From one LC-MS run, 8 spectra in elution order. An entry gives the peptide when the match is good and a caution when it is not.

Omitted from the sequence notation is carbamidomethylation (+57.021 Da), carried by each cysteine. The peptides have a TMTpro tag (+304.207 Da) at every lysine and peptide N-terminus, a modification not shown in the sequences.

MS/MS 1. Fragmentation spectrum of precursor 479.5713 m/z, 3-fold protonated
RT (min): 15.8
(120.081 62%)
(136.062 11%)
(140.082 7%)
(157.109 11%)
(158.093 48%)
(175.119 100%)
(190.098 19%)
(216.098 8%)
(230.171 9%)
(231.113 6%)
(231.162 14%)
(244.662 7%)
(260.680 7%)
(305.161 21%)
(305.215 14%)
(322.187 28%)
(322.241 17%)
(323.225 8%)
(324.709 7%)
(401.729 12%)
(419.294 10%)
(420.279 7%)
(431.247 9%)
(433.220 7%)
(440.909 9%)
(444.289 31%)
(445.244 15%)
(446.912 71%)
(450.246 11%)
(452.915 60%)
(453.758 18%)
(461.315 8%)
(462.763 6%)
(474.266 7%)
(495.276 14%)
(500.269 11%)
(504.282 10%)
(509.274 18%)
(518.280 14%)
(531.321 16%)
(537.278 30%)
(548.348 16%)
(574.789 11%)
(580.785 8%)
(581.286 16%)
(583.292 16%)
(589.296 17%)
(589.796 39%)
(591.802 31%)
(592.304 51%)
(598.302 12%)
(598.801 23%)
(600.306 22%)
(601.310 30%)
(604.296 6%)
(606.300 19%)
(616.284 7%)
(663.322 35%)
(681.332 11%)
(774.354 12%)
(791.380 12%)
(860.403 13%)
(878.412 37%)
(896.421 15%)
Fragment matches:
* 175.119 = y(1)
* 322.187 = y(2)
* 450.246 = y(3)
* 537.278 = y(4)
* 461.315 = b(1)
* 231.162 = b(1)^2
* 548.348 = b(2)
* 157.109 = y(1)-18
* 158.093 = y(1)-17
* 305.161 = y(2)-17
* 433.220 = y(3)-17
* 606.300 = y(5)-98
* 663.322 = y(6)-98
* 791.380 = y(7)-98
* 878.412 = y(8)-98
* 531.321 = b(2)-17
* 401.729 = b(5)-98^2
* 445.244 = b(6)-98^2
* 509.274 = b(7)-98^2
* 446.912 = precursor-98^3
* 216.098 = internal SQ
* 120.081 = imm. F
* 305.215 = tag ion
Top hit: RSQGS(ph)SQFR
P(correct): 0.98
Other candidates: none

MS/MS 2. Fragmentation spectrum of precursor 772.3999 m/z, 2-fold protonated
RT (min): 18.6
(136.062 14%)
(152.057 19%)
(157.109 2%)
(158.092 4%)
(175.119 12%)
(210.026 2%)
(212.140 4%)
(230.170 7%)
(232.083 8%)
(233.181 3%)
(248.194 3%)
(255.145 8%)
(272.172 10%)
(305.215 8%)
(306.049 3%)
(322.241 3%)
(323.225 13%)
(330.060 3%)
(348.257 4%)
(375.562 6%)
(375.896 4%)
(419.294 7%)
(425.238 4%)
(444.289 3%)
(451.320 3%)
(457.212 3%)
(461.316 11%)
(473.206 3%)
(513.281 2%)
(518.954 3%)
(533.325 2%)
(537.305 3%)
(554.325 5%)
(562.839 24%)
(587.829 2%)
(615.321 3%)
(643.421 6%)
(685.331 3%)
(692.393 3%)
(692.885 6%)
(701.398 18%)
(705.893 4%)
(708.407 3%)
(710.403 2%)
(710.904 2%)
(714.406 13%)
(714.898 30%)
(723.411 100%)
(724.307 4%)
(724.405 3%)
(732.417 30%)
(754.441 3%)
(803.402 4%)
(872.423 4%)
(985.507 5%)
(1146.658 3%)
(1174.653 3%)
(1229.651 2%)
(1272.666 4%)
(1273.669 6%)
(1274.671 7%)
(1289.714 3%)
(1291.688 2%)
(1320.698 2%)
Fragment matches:
* 175.119 = y(1)
* 272.172 = y(2)
* 615.321 = y(6)
* 803.402 = y(8)
* 461.316 = b(1)
* 157.109 = y(1)-18
* 158.092 = y(1)-17
* 255.145 = y(2)-17
* 872.423 = y(9)-98
* 985.507 = y(10)-98
* 643.421 = b(3)-98
* 537.305 = b(8)-98^2
* 1174.653 = b(9)-98
* 587.829 = b(9)-98^2
* 723.411 = precursor-98^2
* 305.215 = tag ion
Top hit: RLS(ph)STGGQTPR
P(correct): 0.98
Other candidates: none

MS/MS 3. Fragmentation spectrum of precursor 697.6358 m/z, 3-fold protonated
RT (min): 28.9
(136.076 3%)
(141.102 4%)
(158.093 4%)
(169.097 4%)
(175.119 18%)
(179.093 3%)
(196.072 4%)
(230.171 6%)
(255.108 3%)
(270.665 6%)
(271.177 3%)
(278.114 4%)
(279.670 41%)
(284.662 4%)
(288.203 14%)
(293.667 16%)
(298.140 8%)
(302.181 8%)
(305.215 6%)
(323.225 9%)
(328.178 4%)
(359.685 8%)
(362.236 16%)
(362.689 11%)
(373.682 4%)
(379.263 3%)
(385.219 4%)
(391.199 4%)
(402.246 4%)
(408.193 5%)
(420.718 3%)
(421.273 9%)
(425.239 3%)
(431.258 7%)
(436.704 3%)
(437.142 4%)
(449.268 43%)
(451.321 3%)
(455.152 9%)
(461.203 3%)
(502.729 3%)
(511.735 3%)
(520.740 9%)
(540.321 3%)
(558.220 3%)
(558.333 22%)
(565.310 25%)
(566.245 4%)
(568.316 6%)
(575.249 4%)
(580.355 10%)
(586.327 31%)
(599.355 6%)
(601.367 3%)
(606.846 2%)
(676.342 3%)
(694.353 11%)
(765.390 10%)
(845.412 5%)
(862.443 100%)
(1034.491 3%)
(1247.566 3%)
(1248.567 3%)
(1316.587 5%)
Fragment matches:
* 175.119 = y(1)
* 288.203 = y(2)
* 402.246 = y(3)
* 565.310 = y(4)
* 694.353 = y(5)
* 765.390 = y(6)
* 862.443 = y(7)
* 1034.491 = y(9)
* 362.236 = b(1)
* 449.268 = b(2)
* 586.327 = b(3)
* 293.667 = b(3)^2
* 373.682 = b(4)^2
* 158.093 = y(1)-17
* 271.177 = y(2)-17
* 385.219 = y(3)-17
* 676.342 = y(5)-18
* 845.412 = y(7)-17
* 1247.566 = y(12)-98
* 431.258 = b(2)-18
* 568.316 = b(3)-18
* 284.662 = b(3)-18^2
* 408.193 = b(5)-98^2
* 436.704 = b(6)-98^2
* 566.245 = b(9)-98^2
* 421.273 = a(2)
* 558.333 = a(3)
* 141.102 = internal PA-28
* 169.097 = internal PA
* 278.114 = internal YN
* 298.140 = internal PAE
* 391.199 = internal YNL
* 461.203 = internal PAEY
* 575.249 = internal PAEYN
* 136.076 = imm. Y
* 305.215 = tag ion
* 1248.567 = y(12)-98+i
Top hit: GSHCS(ph)GSGDPAEYNLR
P(correct): 0.98
Other candidates: none

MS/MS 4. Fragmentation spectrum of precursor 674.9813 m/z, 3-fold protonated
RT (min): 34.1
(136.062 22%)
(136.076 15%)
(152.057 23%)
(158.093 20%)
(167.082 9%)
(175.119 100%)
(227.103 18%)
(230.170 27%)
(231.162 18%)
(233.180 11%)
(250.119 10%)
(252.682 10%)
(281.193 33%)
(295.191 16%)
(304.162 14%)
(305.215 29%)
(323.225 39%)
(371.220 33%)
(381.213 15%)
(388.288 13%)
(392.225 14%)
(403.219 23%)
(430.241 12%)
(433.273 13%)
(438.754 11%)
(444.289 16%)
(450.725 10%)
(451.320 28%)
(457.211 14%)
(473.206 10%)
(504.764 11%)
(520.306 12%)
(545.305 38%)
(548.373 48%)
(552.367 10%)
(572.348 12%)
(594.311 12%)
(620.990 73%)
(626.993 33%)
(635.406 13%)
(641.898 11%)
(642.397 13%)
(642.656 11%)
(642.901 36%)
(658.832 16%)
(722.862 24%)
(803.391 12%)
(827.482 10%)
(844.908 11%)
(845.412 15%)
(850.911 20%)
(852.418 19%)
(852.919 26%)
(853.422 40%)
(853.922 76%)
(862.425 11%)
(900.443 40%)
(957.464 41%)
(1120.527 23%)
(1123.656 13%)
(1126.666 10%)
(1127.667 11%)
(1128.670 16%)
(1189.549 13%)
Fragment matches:
* 175.119 = y(1)
* 304.162 = y(2)
* 545.305 = y(4)
* 803.391 = y(6)
* 900.443 = y(7)
* 450.725 = y(7)^2
* 957.464 = y(8)
* 1120.527 = y(9)
* 231.162 = b(1)^2
* 295.191 = b(2)^2
* 158.093 = y(1)-17
* 1189.549 = y(10)-98
* 572.348 = b(2)-17
* 403.219 = b(4)-98^2
* 136.076 = imm. Y
* 305.215 = tag ion
Top hit: RQM(ox)S(ph)YGPEEQLER
P(correct): 0.99
Other candidates: none

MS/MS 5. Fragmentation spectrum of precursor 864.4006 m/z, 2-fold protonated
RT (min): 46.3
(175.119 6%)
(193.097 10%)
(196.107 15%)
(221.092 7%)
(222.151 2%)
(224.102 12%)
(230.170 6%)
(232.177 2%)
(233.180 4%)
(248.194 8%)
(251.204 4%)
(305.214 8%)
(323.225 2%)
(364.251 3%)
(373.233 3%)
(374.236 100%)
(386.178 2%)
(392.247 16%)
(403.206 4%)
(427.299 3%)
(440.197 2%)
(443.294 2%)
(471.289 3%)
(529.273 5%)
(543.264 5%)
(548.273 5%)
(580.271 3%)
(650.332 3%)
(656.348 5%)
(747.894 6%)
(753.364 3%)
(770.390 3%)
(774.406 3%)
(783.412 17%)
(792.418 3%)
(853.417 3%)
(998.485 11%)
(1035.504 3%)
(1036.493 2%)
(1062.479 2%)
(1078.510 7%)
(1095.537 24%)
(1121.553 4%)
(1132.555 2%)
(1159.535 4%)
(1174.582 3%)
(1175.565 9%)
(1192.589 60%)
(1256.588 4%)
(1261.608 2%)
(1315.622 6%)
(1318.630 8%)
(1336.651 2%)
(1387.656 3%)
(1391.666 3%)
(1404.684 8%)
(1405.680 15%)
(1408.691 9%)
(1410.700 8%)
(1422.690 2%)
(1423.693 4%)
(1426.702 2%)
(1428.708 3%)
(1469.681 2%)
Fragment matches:
* 175.119 = y(1)
* 403.206 = y(3)
* 1062.479 = y(9)
* 1159.535 = y(10)
* 580.271 = y(10)^2
* 1256.588 = y(11)
* 386.178 = y(3)-17
* 543.264 = y(5)-64
* 656.348 = y(6)-64
* 770.390 = y(7)-64
* 998.485 = y(9)-64
* 1095.537 = y(10)-64
* 548.273 = y(10)-64^2
* 1192.589 = y(11)-64
* 471.289 = b(2)-98
* 305.214 = tag ion
Top hit: S(ph)PPPMNLGM(ox)NNR
P(correct): 0.55
Other candidates: S(ph)PPPM(ox)NLGMNNR (0.35)
Same sequence; the site is what is uncertain.

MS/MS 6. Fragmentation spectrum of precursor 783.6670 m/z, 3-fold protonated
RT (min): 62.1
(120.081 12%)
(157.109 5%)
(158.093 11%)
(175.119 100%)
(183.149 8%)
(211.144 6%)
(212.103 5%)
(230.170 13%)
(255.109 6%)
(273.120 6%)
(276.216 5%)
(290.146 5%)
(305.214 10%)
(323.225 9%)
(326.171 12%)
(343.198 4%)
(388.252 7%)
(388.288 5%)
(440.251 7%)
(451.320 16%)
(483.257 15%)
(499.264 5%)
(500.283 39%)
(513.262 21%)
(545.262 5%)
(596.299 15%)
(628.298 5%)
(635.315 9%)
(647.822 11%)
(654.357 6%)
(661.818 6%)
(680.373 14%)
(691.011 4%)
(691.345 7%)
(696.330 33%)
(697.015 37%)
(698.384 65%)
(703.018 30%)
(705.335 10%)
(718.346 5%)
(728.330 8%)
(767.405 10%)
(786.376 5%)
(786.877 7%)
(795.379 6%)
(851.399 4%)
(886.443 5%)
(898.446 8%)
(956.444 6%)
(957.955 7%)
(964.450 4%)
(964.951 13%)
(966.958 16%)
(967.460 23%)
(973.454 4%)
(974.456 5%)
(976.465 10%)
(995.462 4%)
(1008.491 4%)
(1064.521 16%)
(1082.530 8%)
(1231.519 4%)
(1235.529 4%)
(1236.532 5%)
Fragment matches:
* 175.119 = y(1)
* 290.146 = y(2)
* 500.283 = y(4)
* 698.384 = y(6)
* 157.109 = y(1)-18
* 158.093 = y(1)-17
* 273.120 = y(2)-17
* 483.257 = y(4)-17
* 680.373 = y(6)-18
* 767.405 = y(7)-98
* 898.446 = y(8)-98
* 1082.530 = y(10)-98
* 628.298 = b(8)-98^2
* 326.171 = internal PLD
* 120.081 = imm. F
* 305.214 = tag ion
Top hit: M(ox)S(ph)CFSRPSMS(ph)PTPLDR
P(correct): 0.45
Other candidates: M(ox)SCFS(ph)RPSMS(ph)PTPLDR (0.30); M(ox)SCFSRPS(ph)MS(ph)PTPLDR (0.10)
Same sequence; the site is what is uncertain.

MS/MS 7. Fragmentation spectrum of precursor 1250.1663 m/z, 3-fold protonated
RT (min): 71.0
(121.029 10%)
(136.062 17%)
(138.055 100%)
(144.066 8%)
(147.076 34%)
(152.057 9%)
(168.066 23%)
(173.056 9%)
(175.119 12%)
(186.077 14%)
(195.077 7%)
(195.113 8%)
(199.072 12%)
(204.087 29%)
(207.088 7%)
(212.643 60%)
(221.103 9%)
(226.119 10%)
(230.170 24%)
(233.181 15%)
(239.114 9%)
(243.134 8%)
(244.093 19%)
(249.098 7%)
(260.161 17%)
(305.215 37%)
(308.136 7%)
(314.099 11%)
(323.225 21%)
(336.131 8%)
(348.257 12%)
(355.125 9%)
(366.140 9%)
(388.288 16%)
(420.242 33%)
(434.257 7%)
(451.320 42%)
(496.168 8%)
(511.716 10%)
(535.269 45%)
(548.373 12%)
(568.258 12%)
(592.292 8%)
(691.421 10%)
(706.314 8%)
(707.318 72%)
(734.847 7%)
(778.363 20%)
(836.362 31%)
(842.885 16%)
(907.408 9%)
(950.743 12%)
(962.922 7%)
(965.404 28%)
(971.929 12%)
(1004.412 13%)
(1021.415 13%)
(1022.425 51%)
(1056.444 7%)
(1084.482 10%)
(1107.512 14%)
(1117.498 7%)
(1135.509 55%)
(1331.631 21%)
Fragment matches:
* 147.076 = y(1)
* 260.161 = y(2)
* 420.242 = b(1)
* 535.269 = b(2)
* 592.292 = b(3)
* 707.318 = b(4)
* 836.362 = b(5)
* 965.404 = b(6)
* 1022.425 = b(7)
* 1135.509 = b(8)
* 243.134 = y(2)-17
* 1004.412 = b(7)-18
* 1117.498 = b(8)-18
* 1331.631 = b(10)-98
* 734.847 = b(11)-98^2
* 778.363 = b(12)-98^2
* 842.885 = b(13)-98^2
* 907.408 = b(14)-98^2
* 971.929 = b(15)-98^2
* 1107.512 = a(8)
* 173.056 = internal DG
* 244.093 = internal QD
* 305.215 = tag ion
Top hit: DDGDEEGLLT(ph)HSEEELEHS(ph)QDTDAEDGALQ
P(correct): 0.60
Other candidates: DDGDEEGLLT(ph)HSEEELEHSQDT(ph)DAEDGALQ (0.30); DDGDEEGLLTHS(ph)EEELEHS(ph)QDTDAEDGALQ (0.05)
Same sequence; the site is what is uncertain.

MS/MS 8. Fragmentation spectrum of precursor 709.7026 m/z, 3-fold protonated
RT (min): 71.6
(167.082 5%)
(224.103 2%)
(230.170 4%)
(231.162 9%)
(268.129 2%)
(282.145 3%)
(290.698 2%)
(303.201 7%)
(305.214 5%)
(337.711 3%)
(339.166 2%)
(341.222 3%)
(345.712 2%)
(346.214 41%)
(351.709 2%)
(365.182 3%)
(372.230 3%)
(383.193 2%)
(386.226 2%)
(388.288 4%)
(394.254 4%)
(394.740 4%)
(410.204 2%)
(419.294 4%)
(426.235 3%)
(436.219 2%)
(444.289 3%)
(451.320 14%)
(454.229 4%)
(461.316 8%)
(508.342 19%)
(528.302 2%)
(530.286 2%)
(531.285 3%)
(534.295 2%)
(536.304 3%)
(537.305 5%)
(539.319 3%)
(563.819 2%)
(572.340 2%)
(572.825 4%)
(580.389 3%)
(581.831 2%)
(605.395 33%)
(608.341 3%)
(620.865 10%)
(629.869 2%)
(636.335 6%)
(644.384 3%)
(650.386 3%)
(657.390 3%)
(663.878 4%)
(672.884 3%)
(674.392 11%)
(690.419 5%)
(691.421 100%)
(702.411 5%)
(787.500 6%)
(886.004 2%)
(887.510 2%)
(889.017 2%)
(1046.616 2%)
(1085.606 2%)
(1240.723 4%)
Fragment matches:
* 451.320 = y(1)
* 508.342 = y(2)
* 605.395 = y(3)
* 303.201 = y(3)^2
* 461.316 = b(1)
* 231.162 = b(1)^2
* 337.711 = y(4)-98^2
* 787.500 = y(5)-98
* 394.254 = y(5)-98^2
* 1046.616 = y(8)-98
* 572.340 = y(9)-98^2
* 1240.723 = y(10)-98
* 620.865 = y(10)-98^2
* 691.421 = b(3)-98
* 346.214 = b(3)-98^2
* 394.740 = b(4)-98^2
* 537.305 = b(7)-98^2
* 572.825 = b(8)-98^2
* 580.389 = a(2)
* 282.145 = internal PPS
* 383.193 = internal PPST
* 454.229 = internal PPSTA
* 305.214 = tag ion
Top hit: RFT(ph)PPSTALS(ph)PGK
P(correct): 0.99
Other candidates: none

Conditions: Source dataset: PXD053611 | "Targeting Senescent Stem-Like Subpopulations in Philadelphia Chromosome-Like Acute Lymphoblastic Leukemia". The sample originates from Mus musculus. Conditions of this sample: run type: fraction series; material: leukemia cells from xenograft; health: CRLF2-rearranged Ph-like B-cell acute lymphoblastic leukemia; treatment: ruxolitinib in vivo; extract: TiO2 phosphopeptide enrichment; mixed channels: ruxolitinib 0, 3, 7, 28, 56 days in two xenograft models; fraction: 18. The protein sample was treated with trypsin for digestion. The fragmentation method was HCD, and the measurements were made on Q Exactive HF.